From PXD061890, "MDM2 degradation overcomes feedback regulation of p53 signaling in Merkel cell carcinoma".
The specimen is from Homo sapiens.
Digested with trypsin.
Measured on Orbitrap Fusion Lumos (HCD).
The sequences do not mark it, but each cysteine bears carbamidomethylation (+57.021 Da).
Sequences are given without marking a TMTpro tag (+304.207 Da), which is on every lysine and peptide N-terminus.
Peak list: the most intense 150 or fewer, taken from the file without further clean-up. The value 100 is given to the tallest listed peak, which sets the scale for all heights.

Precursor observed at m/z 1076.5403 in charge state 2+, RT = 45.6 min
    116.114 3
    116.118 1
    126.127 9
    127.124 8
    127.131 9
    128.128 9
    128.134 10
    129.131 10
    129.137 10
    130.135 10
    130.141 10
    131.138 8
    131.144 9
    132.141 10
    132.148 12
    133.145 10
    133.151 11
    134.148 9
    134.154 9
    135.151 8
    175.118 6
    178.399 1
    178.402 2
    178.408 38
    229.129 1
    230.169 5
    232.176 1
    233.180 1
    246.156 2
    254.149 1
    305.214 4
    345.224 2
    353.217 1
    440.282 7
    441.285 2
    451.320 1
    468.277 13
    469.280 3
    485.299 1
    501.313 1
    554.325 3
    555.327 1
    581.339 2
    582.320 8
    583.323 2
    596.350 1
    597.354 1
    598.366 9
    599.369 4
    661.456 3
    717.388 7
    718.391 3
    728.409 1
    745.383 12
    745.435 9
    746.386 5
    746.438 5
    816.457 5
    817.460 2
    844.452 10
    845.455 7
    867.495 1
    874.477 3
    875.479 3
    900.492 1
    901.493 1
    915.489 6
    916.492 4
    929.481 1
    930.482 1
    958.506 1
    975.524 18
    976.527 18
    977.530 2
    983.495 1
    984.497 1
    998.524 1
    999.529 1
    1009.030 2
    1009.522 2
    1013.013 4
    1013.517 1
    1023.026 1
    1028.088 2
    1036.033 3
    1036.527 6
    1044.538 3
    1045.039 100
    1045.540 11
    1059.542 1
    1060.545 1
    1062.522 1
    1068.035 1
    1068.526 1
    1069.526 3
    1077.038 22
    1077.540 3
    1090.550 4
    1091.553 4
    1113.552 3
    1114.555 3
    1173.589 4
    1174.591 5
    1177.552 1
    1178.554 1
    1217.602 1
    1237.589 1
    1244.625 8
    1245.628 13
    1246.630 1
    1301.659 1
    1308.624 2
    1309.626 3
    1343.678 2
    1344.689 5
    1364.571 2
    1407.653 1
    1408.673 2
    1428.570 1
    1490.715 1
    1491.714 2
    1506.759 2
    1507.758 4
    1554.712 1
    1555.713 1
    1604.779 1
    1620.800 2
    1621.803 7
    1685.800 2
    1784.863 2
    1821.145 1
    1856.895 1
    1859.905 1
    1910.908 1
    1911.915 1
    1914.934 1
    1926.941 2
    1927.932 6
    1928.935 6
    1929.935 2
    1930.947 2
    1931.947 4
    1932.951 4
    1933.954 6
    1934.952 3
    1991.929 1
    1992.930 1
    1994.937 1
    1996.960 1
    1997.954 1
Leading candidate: YNYVAM[Oxidation]DTEFPGVVAR (0.99)
Precursor error: +1.4 ppm
Share of listed intensity explained: 55%
Bonds covered: 14 of 15
Protein match: CCR4-NOT transcription complex subunit 7 (CNOT7, Q9UIV1)
Location: 34-49
Organism: Homo sapiens
Precursor neutral mass: 2151.066 Da
Order taken from the database: G12-V13
Peak identities: 975.52 is y9; 976.53 is y9 iso1; 468.28 is b1; 745.38 is b3; 132.15 is reporter ion; 133.15 is reporter ion; 129.14 is reporter ion; 128.13 is reporter ion; 844.45 is b4; 130.14 is reporter ion; 132.14 is reporter ion; 130.14 is reporter ion; 133.15 is reporter ion; 129.13 is reporter ion; 745.44 is y7; 134.15 is reporter ion; 134.15 is reporter ion; 131.14 is reporter ion; 127.13 is reporter ion; 598.37 is y6; 128.13 is reporter ion; 126.13 is reporter ion; 135.15 is reporter ion; 1244.63 is y12-64; 131.14 is reporter ion; 127.12 is reporter ion; 582.32 is b2; 845.46 is b4 iso1; 717.39 is a3; 440.28 is a1; 915.49 is b5; 175.12 is y1; 746.44 is y7 iso1; 816.46 is a4; 746.39 is b3 iso1; 305.21 is intact tag; 916.49 is b5 iso1; 599.37 is y6 iso1; 1173.59 is y11-64; 1091.55 is y10 iso1; 1090.55 is y10; 469.28 is b1 iso1; 1044.54 is prec-64(2+); 1113.55 is b7-64; 874.48 is y8; 718.39 is a3 iso1; 875.48 is y8 iso1; 1114.56 is b7-64 iso1; 554.33 is a2; 817.46 is a4 iso1; 1491.71 is b10-64 iso1; 581.34 is y6-17; 583.32 is b2 iso1; 345.22 is y3; 441.29 is a1 iso1; 1506.76 is y14-64; 1620.80 is y15-64; 977.53 is y9 iso2; 1308.62 is y12; 246.16 is y2; 1177.55 is b7; 254.15 is internal-PGV; 728.41 is y7-17; 1490.72 is b10-64; 1555.71 is b10 iso1; 1178.55 is b7 iso1; 1062.52 is b6; 998.52 is b6-64; 353.22 is internal-PGVV; 1554.71 is b10; 999.53 is b6-64 iso1; 501.31 is y5; 958.51 is y9-17; 229.13 is y2-17; 555.33 is a2 iso1; 1237.59 is y11